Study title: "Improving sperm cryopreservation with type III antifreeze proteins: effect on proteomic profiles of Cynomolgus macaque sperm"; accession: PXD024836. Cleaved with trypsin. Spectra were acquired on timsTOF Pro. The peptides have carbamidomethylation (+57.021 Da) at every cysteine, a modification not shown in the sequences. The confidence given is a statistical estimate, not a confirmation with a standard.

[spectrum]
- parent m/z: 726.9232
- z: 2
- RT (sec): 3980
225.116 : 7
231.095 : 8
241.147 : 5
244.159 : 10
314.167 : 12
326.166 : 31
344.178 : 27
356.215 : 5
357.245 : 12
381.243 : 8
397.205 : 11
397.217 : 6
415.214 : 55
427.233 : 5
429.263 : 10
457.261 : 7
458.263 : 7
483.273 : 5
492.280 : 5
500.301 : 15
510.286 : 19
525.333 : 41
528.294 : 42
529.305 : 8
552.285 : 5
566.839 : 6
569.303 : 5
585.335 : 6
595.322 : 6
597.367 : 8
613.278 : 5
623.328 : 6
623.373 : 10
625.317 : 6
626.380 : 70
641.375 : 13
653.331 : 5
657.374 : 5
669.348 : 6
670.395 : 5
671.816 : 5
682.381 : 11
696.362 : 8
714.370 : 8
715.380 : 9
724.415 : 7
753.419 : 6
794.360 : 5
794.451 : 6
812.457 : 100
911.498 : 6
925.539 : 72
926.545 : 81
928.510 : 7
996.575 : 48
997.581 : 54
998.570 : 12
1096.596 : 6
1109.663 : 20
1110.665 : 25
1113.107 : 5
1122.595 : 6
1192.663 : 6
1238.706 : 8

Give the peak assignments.
231.095: internal-TE, 244.159: y2+, 314.167: internal-ELA, 326.166: b3-H2O+, 344.178: b3+, 357.245: y3+, 415.214: internal-TELA, 429.263: a4+, 457.261: b4+, 500.301: a5+, 510.286: b5-H2O+, 525.333: y5+, 528.294: b5+, 623.373: b6-H2O+, 626.380: y6+, 641.375: b6+, 794.451: y7-H2O+, 812.457: y7+, 925.539: y8+, 926.545: y8+ isotope, 928.510: b8+, 996.575: y9+, 997.581: y9+ isotope, 1096.596: b10+, 1109.663: y10+, 1110.665: y10+ isotope, 1238.706: y11+

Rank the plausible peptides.
ITELALWTPALPK
Reliability: confident
Runners-up: none

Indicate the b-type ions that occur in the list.
b3, b4, b5, b6, b8 and b10.

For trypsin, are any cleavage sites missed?
No missed sites.

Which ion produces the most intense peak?
m/z 812.457 is assigned as y7+, that is, the last 7 residues (WTPALPK), charge 1+.